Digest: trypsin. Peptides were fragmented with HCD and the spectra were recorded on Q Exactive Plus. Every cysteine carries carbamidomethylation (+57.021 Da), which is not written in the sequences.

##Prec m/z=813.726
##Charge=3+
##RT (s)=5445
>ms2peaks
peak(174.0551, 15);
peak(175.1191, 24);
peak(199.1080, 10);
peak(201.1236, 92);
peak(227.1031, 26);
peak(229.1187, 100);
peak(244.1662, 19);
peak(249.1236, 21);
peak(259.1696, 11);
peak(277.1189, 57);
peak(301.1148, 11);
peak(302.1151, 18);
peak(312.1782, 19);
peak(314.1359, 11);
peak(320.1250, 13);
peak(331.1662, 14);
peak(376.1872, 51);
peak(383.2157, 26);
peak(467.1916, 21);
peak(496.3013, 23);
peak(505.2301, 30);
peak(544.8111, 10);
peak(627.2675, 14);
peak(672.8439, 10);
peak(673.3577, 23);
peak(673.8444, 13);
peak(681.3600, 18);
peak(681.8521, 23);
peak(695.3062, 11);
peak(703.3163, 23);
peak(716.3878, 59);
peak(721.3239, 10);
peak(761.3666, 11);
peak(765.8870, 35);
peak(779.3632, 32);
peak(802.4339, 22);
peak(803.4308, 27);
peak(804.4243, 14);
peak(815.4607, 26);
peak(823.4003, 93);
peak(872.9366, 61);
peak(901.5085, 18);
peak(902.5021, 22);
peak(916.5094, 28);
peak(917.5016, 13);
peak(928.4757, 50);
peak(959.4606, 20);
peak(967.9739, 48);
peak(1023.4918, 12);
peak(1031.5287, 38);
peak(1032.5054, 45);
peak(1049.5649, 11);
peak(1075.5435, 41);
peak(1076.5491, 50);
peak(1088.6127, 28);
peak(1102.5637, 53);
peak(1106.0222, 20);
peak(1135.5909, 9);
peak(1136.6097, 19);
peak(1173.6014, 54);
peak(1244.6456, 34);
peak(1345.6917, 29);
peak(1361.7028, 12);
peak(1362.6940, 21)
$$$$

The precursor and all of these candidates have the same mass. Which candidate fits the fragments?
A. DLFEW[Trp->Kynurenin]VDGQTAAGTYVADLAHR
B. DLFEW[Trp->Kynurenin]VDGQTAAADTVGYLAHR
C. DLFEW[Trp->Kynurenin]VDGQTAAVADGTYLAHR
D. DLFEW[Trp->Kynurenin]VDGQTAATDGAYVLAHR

B; DLFEW[Trp->Kynurenin]VDGQTAAADTVGYLAHR.

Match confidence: 0.90
Assigned peaks:
m/z 175.12: y1
m/z 201.12: a2
m/z 229.12: b2
m/z 249.12: internal FE-CO
m/z 277.12: internal FE
m/z 301.11: internal DGQ
m/z 302.12: internal EW[Trp->Kynurenin]-H2O
m/z 312.18: y2
m/z 320.13: internal EW[Trp->Kynurenin]
m/z 376.19: b3
m/z 383.22: y3
m/z 467.19: internal FEW[Trp->Kynurenin]
m/z 496.30: y4
m/z 505.23: b4
m/z 695.31: b5
m/z 716.39: y6
m/z 765.89: y15^2
m/z 815.46: y7
m/z 823.40: y16^2
m/z 872.94: y17^2
m/z 916.51: y8
m/z 959.46: y18-NH3^2
m/z 967.97: y18^2
m/z 1023.49: y19-H2O^2
m/z 1031.53: y9
m/z 1032.51: y19^2
m/z 1102.56: y10
m/z 1106.02: y20^2
m/z 1173.60: y11
m/z 1244.65: y12
m/z 1345.69: y13